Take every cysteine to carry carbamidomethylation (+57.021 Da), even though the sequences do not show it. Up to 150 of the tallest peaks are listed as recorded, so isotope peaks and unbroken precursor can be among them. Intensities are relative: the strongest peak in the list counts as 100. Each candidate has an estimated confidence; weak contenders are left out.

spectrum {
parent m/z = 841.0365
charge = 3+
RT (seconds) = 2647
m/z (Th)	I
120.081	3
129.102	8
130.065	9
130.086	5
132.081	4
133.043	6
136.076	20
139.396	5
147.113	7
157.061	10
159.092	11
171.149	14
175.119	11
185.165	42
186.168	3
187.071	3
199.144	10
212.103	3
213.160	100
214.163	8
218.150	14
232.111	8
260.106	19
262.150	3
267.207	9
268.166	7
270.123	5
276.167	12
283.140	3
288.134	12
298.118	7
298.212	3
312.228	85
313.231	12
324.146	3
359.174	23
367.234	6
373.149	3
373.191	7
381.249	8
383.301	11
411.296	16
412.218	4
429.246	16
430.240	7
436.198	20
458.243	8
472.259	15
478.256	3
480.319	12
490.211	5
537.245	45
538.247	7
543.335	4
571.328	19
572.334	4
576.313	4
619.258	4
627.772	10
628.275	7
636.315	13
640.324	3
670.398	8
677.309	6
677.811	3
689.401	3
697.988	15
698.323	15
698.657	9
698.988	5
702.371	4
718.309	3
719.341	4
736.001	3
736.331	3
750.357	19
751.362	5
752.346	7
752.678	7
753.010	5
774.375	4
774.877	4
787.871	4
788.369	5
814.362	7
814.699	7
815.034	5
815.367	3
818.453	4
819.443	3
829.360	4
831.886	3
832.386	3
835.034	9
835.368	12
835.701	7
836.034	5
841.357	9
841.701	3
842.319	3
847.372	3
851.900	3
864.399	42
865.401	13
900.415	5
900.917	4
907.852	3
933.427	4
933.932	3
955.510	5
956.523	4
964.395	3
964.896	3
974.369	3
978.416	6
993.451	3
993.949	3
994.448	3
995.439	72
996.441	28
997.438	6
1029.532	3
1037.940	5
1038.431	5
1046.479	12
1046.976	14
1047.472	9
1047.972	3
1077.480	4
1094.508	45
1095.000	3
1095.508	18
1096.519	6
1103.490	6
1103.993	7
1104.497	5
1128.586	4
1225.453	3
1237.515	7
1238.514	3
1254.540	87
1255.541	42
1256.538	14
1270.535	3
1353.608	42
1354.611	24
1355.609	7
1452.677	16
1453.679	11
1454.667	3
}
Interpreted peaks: 147.11 y1 +K, 218.15 y2 +A, 429.25 y4 +PN, 576.31 y5 +F, 689.40 y6 +L, 955.51 y8 +HE, 478.26 y8++, 774.38 y13++, 831.89 y14++ +N(+0.98), 900.42 y15++ +H, 993.45 y17++ +AD, 1103.49 y19++ +GY, 736.00 y19+++, 373.15 b3 +EWG, 974.37 b8, 129.10 y1-H2O, 130.09 y1-NH3, 412.22 y4-NH3, 298.12 b2-H2O, 1225.45 b11-H2O, 907.85 b15-H2O++, 964.40 b16-H2O++, 1037.94 b17-H2O++, 288.13 a2, 835.03 prec-H2O+++, 120.08 imm. F, 136.08 imm. Y, 159.09 imm. W, 736.33 y19+++ isotope, 774.88 y13++ isotope, 832.39 y14++ isotope, 835.37 prec-H2O+++ isotope, 835.70 prec-H2O+++ 2nd isotope, 836.03 prec-H2O+++ 3rd isotope, 900.92 y15++ isotope, 964.90 b16-H2O++ isotope, 993.95 y17++ isotope, 994.45 y17++ 2nd isotope, 1103.99 y19++ isotope, 1104.50 y19++ 2nd isotope
Peptide matches: {"EWGYADHN(+0.98)GPDHWHELFPNAK": "90%"}
PTMs: deamidation on N8 | Formula: C116H149N31O34 | Precursor mass error: -0.3 ppm | Explained intensity: 14% | From protein: Carbonic anhydrase 3 (CA3, Q3SZX4) | Taxon: Bos taurus | Measured neutral mass: 2520.088 Da | Order not fixed by the main ion series: E1-W2, A5-D6, G9-W13, H14-E15, P18-N19

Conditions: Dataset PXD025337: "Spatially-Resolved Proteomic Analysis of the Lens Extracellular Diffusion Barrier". Species of origin: Bos taurus. Recorded for this sample: material: lens cortex (laser capture microdissected). Digestion was done with trypsin. The fragmentation method was HCD, and the measurements were made on Q Exactive Plus.